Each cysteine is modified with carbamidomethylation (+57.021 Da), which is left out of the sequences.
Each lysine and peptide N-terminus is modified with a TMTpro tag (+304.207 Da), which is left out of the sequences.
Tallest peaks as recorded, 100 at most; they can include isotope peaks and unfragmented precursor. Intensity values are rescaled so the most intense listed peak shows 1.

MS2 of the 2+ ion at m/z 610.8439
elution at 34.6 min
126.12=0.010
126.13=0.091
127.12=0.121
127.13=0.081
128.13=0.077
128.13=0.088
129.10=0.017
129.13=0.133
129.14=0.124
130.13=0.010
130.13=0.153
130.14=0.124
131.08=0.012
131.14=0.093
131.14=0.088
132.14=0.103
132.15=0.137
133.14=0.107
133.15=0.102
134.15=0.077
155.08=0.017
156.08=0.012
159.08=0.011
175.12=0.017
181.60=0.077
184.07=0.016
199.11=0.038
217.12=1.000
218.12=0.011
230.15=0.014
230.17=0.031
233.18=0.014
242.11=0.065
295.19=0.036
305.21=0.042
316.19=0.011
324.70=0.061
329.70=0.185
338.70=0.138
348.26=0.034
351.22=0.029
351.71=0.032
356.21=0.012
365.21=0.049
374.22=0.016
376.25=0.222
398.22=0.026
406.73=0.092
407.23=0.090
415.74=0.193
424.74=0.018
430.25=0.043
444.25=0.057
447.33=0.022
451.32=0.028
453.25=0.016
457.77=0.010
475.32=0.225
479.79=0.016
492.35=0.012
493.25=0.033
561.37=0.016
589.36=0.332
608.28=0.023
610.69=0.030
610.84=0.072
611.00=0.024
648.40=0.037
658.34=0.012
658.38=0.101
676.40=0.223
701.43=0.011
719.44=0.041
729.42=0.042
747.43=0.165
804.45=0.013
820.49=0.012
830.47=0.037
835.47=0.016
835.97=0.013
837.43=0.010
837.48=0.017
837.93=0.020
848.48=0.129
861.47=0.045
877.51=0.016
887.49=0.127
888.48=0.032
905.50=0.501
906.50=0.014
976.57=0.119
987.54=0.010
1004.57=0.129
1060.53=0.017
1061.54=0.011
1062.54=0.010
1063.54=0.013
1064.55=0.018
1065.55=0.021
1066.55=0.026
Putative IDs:
* AVNSATGVPT (prob. 0.99)
Monoisotopic mass: 1219.6733 Da
Explained intensity: 75%
Bond coverage: 8 of 9
Source protein: Polyadenylate-binding protein 1 (Pabpc1, P29341)
Peptide ends: one end was not made by the enzyme
Order not shown by the fragments: P9-T10
Marked peaks: 126.12 reporter, 126.13 reporter, 127.12 reporter, 127.13 reporter, 128.13 reporter, 128.13 reporter, 129.13 reporter, 129.14 reporter, 130.13 reporter, 130.13 reporter, 130.14 reporter, 131.08 int SA-CO, 131.14 reporter, 131.14 reporter, 132.14 reporter, 132.15 reporter, 133.14 reporter, 133.15 reporter, 134.15 reporter, 159.08 int SA, 199.11 y2-H2O, 217.12 y2, 218.12 y2 M+1, 305.21 whole tag, 316.19 y3, 348.26 a1, 376.25 b1, 447.33 a2, 475.32 b2, 561.37 a3, 589.36 b3, 610.84 precursor++, 648.40 a4, 658.38 b4-H2O, 676.40 b4, 719.44 a5, 729.42 b5-H2O, 747.43 b5, 820.49 a6, 830.47 b6-H2O, 848.48 b6, 877.51 a7, 887.49 b7-H2O, 888.48 b7-NH3, 905.50 b7, 906.50 b7 M+1, 976.57 a8, 987.54 b8-NH3, 1004.57 b8

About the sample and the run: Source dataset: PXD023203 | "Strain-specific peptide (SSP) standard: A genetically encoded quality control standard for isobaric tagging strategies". The sample was prepared from Mus musculus. Cleaved with trypsin. Mass spectrometer Orbitrap Eclipse, fragmentation HCD.